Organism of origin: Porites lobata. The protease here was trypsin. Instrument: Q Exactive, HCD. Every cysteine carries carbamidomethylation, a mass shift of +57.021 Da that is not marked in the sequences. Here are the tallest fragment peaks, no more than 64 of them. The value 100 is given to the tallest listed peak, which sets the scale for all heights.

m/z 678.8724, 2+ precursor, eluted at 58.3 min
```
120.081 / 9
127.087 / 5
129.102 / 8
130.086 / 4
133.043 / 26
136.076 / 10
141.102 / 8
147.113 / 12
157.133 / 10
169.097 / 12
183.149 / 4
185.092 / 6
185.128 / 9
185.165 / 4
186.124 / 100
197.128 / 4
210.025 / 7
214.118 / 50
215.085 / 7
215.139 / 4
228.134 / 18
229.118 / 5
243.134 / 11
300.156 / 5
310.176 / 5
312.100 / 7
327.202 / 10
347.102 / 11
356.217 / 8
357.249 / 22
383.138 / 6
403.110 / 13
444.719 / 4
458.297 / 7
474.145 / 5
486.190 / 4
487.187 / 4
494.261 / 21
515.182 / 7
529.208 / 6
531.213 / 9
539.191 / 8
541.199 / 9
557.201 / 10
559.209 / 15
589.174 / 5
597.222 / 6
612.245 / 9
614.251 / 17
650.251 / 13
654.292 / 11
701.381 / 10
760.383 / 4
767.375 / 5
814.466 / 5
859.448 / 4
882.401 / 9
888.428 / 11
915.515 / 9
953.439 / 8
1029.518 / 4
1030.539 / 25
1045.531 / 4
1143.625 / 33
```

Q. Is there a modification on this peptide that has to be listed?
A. No modifications to list.

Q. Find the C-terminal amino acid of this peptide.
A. K, that is, lysine.

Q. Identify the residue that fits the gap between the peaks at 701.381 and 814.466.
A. The difference is 113.085, which corresponds to leucine or isoleucine (L/I), residue mass 113.084.

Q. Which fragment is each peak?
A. {"147.11": "y1", "357.25": "y3", "458.30": "y4", "701.38": "y6", "814.47": "y7", "915.52": "y8", "1030.54": "y9", "1143.63": "y10", "214.12": "b2", "327.20": "b3", "129.10": "y1-H2O", "130.09": "y1-NH3", "310.18": "b3-NH3", "186.12": "a2", "197.13": "int TL-H2O", "215.14": "int TL", "228.13": "int LN", "229.12": "int ID"}

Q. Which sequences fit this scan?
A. NVIDTLNETPLK - 0.99

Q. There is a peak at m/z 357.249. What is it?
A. That peak, m/z 357.249, is y3: the last 3 residues (PLK), charge 1+.

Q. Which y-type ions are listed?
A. y1, y3, y4, y6, y7, y8, y9 and y10.